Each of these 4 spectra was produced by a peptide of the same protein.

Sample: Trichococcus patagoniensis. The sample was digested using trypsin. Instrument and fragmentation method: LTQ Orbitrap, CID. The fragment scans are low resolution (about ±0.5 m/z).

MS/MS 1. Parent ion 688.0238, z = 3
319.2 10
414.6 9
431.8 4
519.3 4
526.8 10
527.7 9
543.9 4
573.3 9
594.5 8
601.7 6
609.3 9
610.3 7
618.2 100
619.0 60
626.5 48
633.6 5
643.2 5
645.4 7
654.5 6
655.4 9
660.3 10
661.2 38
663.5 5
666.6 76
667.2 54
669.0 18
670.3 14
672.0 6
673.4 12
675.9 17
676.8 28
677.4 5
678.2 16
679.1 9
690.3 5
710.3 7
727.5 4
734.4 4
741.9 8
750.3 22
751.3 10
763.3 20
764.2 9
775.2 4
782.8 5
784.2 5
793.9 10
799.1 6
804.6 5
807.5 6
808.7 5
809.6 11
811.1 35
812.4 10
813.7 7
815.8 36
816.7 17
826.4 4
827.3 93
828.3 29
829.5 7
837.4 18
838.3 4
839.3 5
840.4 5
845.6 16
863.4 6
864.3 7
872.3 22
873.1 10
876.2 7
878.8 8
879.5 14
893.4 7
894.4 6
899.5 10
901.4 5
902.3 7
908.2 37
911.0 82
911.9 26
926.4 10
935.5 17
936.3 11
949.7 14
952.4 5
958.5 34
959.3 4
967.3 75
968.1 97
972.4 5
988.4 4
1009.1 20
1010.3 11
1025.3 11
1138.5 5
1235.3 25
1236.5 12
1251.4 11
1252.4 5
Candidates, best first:
  KLM[Oxidation]STIHPEGNQFMIATK [firm]
Assignments: {"y11^2": 618.2, "b6-H2O": 672.0, "b12^2": 676.8, "b6": 690.3, "b13^2": 750.3, "y14^2": 793.9, "b14^2": 815.8, "b7": 827.3, "b7+i": 828.3, "y15^2": 837.4, "b15^2": 872.3, "b16^2": 908.2, "y16^2": 911.0, "y8": 952.4, "b17^2": 958.5, "y17^2": 967.3, "y9": 1009.1, "y9+i": 1010.3, "y11": 1235.3, "y11+i": 1236.5}

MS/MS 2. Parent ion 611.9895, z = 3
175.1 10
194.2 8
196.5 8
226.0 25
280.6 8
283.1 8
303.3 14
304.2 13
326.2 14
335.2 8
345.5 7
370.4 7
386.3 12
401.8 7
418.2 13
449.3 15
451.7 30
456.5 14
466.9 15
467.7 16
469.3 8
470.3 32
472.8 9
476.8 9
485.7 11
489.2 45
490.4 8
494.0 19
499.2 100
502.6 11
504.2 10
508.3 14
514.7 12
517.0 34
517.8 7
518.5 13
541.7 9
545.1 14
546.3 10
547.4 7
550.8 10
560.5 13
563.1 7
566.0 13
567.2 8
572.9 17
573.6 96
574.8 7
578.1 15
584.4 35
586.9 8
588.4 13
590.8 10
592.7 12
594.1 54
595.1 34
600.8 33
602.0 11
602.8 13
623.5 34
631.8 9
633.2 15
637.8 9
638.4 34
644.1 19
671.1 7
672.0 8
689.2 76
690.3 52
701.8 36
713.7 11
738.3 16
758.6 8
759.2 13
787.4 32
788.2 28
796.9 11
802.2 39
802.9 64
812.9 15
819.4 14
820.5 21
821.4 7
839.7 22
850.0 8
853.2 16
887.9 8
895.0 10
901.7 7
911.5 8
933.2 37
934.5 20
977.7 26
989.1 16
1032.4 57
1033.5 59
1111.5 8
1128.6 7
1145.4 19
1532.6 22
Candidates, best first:
  RLAEYGENVLEAGEKR [firm]
Assignments: {"y1": 175.1, "y5^2": 280.6, "y2": 303.3, "y7^2": 401.8, "y8^2": 451.7, "b4": 470.3, "y4": 489.2, "b9^2": 517.0, "y10^2": 572.9, "b10^2": 573.6, "b5": 633.2, "b11^2": 637.8, "y6": 689.2, "b13^2": 701.8, "y7": 802.2, "b7": 819.4, "y15^2": 839.7, "y8": 901.7, "b8": 933.2, "b9": 1032.4, "b10-NH3": 1128.6, "b10": 1145.4}

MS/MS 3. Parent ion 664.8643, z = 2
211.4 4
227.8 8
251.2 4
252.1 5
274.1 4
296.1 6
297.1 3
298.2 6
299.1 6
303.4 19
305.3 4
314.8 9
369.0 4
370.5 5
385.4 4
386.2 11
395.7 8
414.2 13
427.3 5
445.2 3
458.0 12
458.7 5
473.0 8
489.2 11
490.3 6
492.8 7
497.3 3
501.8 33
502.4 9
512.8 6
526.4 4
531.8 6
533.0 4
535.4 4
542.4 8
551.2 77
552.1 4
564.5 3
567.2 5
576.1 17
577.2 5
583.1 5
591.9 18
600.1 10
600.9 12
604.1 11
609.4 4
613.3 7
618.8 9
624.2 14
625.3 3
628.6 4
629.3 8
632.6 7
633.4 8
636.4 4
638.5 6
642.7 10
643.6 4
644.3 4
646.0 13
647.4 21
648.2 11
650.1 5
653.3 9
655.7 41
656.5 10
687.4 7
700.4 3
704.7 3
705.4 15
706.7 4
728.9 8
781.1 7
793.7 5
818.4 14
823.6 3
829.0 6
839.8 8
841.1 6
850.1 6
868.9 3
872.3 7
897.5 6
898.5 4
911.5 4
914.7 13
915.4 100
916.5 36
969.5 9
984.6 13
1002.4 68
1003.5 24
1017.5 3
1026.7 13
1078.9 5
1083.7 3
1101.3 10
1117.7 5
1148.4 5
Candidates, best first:
  AGVVSPITDADRK [firm]
Assignments: {"a4": 299.1, "y2": 303.4, "a5": 386.2, "b5": 414.2, "y4": 489.2, "y9^2": 501.8, "y10-H2O^2": 542.4, "y10^2": 551.2, "b12^2 or y11-H2O^2": 591.9, "y11^2": 600.9, "y5": 604.1, "b7": 624.2, "b7+i": 625.3, "y12^2": 629.3, "parent-H2O^2": 655.7, "y6": 705.4, "y7": 818.4, "y8-H2O": 897.5, "b10": 911.5, "y8": 915.4, "y8+i": 916.5, "y9": 1002.4, "y9+i": 1003.5, "b11": 1026.7}

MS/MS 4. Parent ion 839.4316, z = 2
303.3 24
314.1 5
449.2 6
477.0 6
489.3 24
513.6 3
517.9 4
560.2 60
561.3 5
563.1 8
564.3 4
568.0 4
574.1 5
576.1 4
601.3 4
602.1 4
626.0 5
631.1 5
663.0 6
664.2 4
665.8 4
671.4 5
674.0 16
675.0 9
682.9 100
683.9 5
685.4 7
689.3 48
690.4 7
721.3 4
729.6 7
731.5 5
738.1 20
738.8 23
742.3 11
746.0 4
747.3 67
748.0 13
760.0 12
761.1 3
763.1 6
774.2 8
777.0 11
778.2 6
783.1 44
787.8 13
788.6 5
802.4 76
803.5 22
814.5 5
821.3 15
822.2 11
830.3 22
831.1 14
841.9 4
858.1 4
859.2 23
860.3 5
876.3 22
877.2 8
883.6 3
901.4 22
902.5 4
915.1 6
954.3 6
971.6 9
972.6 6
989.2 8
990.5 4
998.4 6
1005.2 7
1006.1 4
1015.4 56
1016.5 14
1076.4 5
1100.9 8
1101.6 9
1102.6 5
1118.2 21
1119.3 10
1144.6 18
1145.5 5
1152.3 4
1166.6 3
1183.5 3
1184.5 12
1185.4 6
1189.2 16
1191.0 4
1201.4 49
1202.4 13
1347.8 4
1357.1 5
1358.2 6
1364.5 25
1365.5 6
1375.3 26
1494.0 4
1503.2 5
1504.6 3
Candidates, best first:
  LAEYGENVLEAGEKR [firm]
Assignments: {"y2": 303.3, "b3": 314.1, "a4": 449.2, "b4": 477.0, "y4": 489.3, "y5": 560.2, "y5+i": 561.3, "y12^2": 682.9, "y6": 689.3, "y6+i": 690.4, "y13^2": 747.3, "b7": 777.0, "b7+i": 778.2, "y14^2": 783.1, "y7": 802.4, "y7+i": 803.5, "parent-H2O^2": 830.3, "b8-NH3": 859.2, "b8-NH3+i": 860.3, "b8": 876.3, "b8+i": 877.2, "y8": 901.4, "y8+i": 902.5, "b9": 989.2, "y9-NH3": 998.4, "y9": 1015.4, "y9+i": 1016.5, "b10": 1118.2, "b10+i": 1119.3, "y10": 1144.6, "y10+i": 1145.5, "y11-H2O": 1183.5, "y11-NH3": 1184.5, "y11-NH3+i": 1185.4, "b11": 1189.2, "y11": 1201.4, "y11+i": 1202.4, "y12": 1364.5, "y12+i": 1365.5, "b13": 1375.3}

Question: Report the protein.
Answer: P-type Ca(2+) transporter (C8U37_10563, A0A2T5IMW7).

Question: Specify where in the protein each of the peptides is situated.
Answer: RLAEYGENVLEAGEKR (37-52), LAEYGENVLEAGEKR (38-52), KLMSTIHPEGNQFMIATK (425-442), AGVVSPITDADRK (458-470).

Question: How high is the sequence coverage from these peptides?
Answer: 47 of its 890 residues (5%).